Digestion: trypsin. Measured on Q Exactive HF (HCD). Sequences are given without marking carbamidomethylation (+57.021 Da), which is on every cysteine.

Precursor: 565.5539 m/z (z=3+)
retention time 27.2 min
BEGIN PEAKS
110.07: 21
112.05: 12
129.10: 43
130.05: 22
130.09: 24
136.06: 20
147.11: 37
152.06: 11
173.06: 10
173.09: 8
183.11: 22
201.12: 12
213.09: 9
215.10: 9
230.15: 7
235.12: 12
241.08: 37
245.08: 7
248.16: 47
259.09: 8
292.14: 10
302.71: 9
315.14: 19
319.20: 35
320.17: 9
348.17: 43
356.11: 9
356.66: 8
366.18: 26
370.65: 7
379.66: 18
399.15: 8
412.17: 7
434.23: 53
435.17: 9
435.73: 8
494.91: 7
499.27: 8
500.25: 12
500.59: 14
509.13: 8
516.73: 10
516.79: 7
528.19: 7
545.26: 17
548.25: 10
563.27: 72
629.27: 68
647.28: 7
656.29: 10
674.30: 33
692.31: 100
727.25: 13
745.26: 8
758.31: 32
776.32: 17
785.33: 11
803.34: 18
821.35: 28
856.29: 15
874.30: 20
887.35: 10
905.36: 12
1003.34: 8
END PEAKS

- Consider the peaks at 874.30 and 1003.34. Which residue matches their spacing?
  The distance between the peaks is 129.04, which fits the residue mass of glutamate (E), 129.04.

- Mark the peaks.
  147.11 [y1]; 248.16 [y2]; 319.20 [y3]; 434.23 [y4]; 563.27 [y5]; 692.31 [y6]; 821.35 [y7]; 366.18 [b3]; 745.26 [b6]; 874.30 [b7]; 1003.34 [b8]; 129.10 [y1-H2O]; 130.09 [y1-NH3]; 230.15 [y2-H2O]; 545.26 [y5-H2O]; 674.30 [y6-H2O]; 803.34 [y7-H2O]; 348.17 [b3-H2O]; 647.28 [b6-H3PO4]; 727.25 [b6-H2O]; 776.32 [b7-H3PO4]; 856.29 [b7-H2O]; 905.36 [b8-H3PO4]; 201.12 [a2]; 173.09 [internal AT]; 235.12 [internal HP]; 241.08 [internal EE-H2O]; 245.08 [internal DE]; 259.09 [internal EE]; 509.13 [internal PS[+79.9663]DE]; 110.07 [H immonium]

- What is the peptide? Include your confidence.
  EVHPS[+79.9663]DEEEEDATK
ID confidence: near certain
Not ruled out: none close

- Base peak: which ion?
  At m/z 692.31: y6, corresponding to the last 6 residues (EEDATK), charge 1+.

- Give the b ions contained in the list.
  b3, b6, b7 and b8.

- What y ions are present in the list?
  y1, y2, y3, y4, y5, y6 and y7.